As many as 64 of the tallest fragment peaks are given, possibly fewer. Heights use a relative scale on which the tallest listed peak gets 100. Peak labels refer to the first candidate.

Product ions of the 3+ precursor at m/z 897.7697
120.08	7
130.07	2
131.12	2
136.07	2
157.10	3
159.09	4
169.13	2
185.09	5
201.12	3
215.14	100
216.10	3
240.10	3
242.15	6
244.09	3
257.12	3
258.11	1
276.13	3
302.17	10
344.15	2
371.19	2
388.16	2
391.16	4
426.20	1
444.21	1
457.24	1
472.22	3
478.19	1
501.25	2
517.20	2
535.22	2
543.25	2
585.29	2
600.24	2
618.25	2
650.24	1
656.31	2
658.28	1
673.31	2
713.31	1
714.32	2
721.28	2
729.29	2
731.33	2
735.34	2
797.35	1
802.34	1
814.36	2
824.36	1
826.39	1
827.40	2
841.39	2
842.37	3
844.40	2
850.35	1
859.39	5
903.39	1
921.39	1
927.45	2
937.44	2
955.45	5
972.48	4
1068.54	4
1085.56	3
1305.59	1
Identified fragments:
m/z 215.14: y2 +PV
m/z 302.17: y3 +S
m/z 242.15: b2 +LQ
m/z 371.19: b3 +E
m/z 673.31: b6 +TSN
m/z 859.39: b7 +W
m/z 972.48: b8 +L
m/z 1085.56: b9 +L
m/z 841.39: b7-H2O
m/z 842.37: b7-NH3
m/z 955.45: b8-NH3
m/z 1068.54: b9-NH3
m/z 157.10: int. SP-CO
m/z 185.09: int. SP
m/z 201.12: int. LS
m/z 216.10: int. SQ
m/z 240.10: int. QE-H2O
m/z 244.09: int. QD
m/z 257.12: int. QQ
m/z 258.11: int. QE
m/z 276.13: int. FQ
m/z 344.15: int. SQQ
m/z 388.16: int. SNW
m/z 391.16: int. FQD
m/z 444.21: int. QDLS
m/z 457.24: int. LSQQ
m/z 478.19: int. SFQD
m/z 120.08: F immonium
m/z 159.09: W immonium
Potential peptides: {"LQETSNWLLSQQQADGSFQDLSPV": "very likely, 90%"}
Formula: C117H179N31O42; Precursor error: +1.8 ppm; Share of listed intensity explained: 77%; Bond coverage: 8 of 23; From protein: Complement C4-B (C4B, P0C0L5); Residues: 1100-1123; Species: Homo sapiens; Order not shown by the fragments: L1-Q2, T4-N6, S10-L21, P23-V24

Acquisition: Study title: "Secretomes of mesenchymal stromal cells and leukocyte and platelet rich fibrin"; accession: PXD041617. Biological source: Homo sapiens. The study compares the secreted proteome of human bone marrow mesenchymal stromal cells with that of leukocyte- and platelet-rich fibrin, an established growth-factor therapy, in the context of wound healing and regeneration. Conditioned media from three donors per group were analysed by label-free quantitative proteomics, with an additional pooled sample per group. Sample details: material: L-PRF conditioned medium; extract: conditioned medium, 3 kDa ultrafiltration. Peptides were produced with trypsin as the protease. Measured on LTQ Orbitrap Elite (HCD).